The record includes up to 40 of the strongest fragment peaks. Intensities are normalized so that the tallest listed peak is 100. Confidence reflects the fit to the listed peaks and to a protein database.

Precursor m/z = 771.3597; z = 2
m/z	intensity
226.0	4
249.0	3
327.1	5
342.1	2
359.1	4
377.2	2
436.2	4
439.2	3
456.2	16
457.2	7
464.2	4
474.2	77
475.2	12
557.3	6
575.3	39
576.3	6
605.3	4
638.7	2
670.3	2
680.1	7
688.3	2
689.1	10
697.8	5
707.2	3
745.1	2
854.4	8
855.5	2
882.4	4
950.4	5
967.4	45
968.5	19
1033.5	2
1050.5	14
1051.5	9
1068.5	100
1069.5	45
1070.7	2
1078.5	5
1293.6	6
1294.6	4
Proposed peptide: GENYKDFLTPQTE
Confidence in the match: 99%
Also possible: none found
Precursor mass error: +0.2 ppm
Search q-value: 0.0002
From protein: Probable glutamate--tRNA ligase, cytoplasmic (gus1, O13775)
Location: 647-659
Stretches of unproven order: G1-Y4, K5-D6
Interpreted peaks:
226.0	4	none
249.0	3	y2
327.1	5	none
342.1	2	none
359.1	4	y3-18
377.2	2	y3
436.2	4	a4
439.2	3	none
456.2	16	y4-18
457.2	7	none
464.2	4	b4
474.2	77	y4
475.2	12	y4 isotope
557.3	6	y5-18
575.3	39	y5
576.3	6	y5 isotope
605.3	4	none
638.7	2	none
670.3	2	y6-18
680.1	7	none
688.3	2	y6
689.1	10	none
697.8	5	b12^2+
707.2	3	b6
745.1	2	none
854.4	8	b7
855.5	2	b7 isotope
882.4	4	none
950.4	5	none
967.4	45	b8
968.5	19	b8 isotope
1033.5	2	none
1050.5	14	b9-18
1051.5	9	none
1068.5	100	b9
1069.5	45	b9 isotope
1070.7	2	none
1078.5	5	y9
1293.6	6	b11
1294.6	4	b11 isotope

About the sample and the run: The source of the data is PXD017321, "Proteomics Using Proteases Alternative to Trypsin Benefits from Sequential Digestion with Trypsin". Taxon: Schizosaccharomyces pombe OY26. Sample conditions: strain: oy26; material: whole cell lysate; extract: in-gel digest with GluC. Digested with Glu-C. Acquisition details: instrument LTQ Orbitrap Elite, fragmentation CID. Fragments were measured at unit resolution, so match them within 0.5 m/z.